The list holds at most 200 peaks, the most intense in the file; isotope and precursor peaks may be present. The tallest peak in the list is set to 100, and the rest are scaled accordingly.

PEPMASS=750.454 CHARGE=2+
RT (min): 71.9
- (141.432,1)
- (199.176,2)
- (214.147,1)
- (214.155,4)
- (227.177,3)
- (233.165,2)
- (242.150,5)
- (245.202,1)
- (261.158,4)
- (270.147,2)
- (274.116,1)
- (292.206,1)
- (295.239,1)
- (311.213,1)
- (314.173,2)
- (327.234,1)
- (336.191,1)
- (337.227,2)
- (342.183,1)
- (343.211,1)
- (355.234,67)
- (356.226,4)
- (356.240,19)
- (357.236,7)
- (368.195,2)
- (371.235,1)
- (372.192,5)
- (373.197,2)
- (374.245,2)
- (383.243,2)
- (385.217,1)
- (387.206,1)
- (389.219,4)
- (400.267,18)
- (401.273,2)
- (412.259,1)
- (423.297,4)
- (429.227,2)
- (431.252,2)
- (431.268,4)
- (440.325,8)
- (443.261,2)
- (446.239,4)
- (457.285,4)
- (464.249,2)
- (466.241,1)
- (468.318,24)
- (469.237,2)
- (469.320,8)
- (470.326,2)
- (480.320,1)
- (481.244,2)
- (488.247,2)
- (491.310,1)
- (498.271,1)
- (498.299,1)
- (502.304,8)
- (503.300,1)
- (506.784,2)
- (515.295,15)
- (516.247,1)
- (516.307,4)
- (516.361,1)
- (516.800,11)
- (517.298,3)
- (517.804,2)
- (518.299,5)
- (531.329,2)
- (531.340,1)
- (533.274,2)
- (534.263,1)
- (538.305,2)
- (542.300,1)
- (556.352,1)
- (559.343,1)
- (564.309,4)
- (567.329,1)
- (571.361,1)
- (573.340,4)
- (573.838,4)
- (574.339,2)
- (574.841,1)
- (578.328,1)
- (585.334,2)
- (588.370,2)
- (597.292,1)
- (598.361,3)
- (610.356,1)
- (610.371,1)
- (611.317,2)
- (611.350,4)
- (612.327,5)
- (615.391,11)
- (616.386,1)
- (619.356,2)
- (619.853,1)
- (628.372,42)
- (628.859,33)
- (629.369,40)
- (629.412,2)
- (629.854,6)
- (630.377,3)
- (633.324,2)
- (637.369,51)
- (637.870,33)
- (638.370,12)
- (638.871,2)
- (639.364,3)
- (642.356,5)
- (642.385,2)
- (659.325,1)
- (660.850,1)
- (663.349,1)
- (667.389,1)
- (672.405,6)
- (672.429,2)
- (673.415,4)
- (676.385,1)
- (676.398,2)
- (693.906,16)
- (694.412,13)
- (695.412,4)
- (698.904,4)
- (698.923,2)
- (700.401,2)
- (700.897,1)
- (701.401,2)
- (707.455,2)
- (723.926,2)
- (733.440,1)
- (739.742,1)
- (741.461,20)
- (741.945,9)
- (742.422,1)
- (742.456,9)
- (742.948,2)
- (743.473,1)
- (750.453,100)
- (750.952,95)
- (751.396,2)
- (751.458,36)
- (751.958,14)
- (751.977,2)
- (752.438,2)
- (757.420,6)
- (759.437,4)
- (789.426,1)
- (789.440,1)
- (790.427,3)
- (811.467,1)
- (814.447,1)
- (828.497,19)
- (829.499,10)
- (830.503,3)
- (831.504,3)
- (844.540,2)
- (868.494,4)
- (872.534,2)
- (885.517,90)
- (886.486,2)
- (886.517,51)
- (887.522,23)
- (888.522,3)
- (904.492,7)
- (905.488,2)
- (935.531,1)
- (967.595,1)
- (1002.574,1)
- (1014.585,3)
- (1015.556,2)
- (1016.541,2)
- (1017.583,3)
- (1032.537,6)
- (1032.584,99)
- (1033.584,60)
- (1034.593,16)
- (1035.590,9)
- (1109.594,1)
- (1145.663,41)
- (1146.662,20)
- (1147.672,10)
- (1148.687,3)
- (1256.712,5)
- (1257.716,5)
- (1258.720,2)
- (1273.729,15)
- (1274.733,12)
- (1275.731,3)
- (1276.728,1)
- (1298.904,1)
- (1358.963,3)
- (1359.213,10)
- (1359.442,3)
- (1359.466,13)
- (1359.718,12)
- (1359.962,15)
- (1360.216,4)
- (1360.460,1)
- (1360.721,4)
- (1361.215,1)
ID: LIQIFGSLLDRPK (99%)
Chemical formula: C70H118N18O18
Monoisotopic mass: 1498.8871 Da
Neutral mass: 1498.893 Da
Assignments: [(214.155, "int(IQ-CO)"), (227.177, "b2"), (233.165, "int(IF-CO)"), (242.150, "int(IQ)"), (261.158, "int(IF)"), (327.234, "a3"), (337.227, "b3-H2O"), (355.234, "b3"), (356.240, "b3 13C"), (371.235, "y6^2"), (383.243, "y3-NH3"), (385.217, "int(LDR)"), (389.219, "int(QIF)"), (400.267, "y3"), (401.273, "y3 13C"), (440.325, "a4"), (443.261, "y8^2"), (446.239, "int(QIFG)"), (468.318, "b4"), (469.320, "b4 13C"), (470.326, "b4 13C2"), (498.271, "y4-NH3"), (502.304, "int(IQIF)"), (515.295, "y4"), (516.800, "y9^2"), (517.298, "y9^2 13C"), (517.804, "y9^2 13C2"), (573.340, "y10^2"), (573.838, "y10^2 13C"), (574.339, "y10^2 13C2"), (574.841, "y10^2 13C3"), (598.361, "b5-NH3"), (610.371, "y5-H2O"), (611.350, "y5-NH3"), (615.391, "b5"), (628.372, "y5"), (628.859, "y11-NH3^2"), (637.369, "y11^2"), (637.870, "y11^2 13C"), (638.370, "y11^2 13C2"), (638.871, "y11^2 13C3"), (672.405, "b6"), (693.906, "y12^2"), (694.412, "y12^2 13C"), (741.461, "y6"), (741.945, "parent-NH3^2"), (742.422, "b7-NH3"), (750.453, "parent^2"), (750.952, "parent^2 13C"), (751.458, "parent^2 13C2"), (751.958, "parent^2 13C3"), (759.437, "b7"), (811.467, "y7-NH3"), (828.497, "y7"), (829.499, "y7 13C"), (830.503, "y7 13C2"), (831.504, "y7 13C3"), (868.494, "y8-NH3"), (872.534, "b8"), (885.517, "y8"), (886.517, "y8 13C"), (887.522, "y8 13C2"), (888.522, "y8 13C3"), (967.595, "b9-H2O"), (1014.585, "y9-H2O"), (1015.556, "y9-NH3"), (1032.584, "y9"), (1033.584, "y9 13C"), (1034.593, "y9 13C2"), (1035.590, "y9 13C3"), (1145.663, "y10"), (1146.662, "y10 13C"), (1147.672, "y10 13C2"), (1256.712, "y11-NH3"), (1257.716, "y11-NH3 13C"), (1258.720, "y11-NH3 13C2"), (1273.729, "y11"), (1274.733, "y11 13C"), (1275.731, "y11 13C2"), (1276.728, "y11 13C3")]

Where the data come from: The sample is from Adineta vaga. Sample details: material: whole animal soluble protein extract. Enzyme: trypsin. The instrument in this experiment was timsTOF Pro.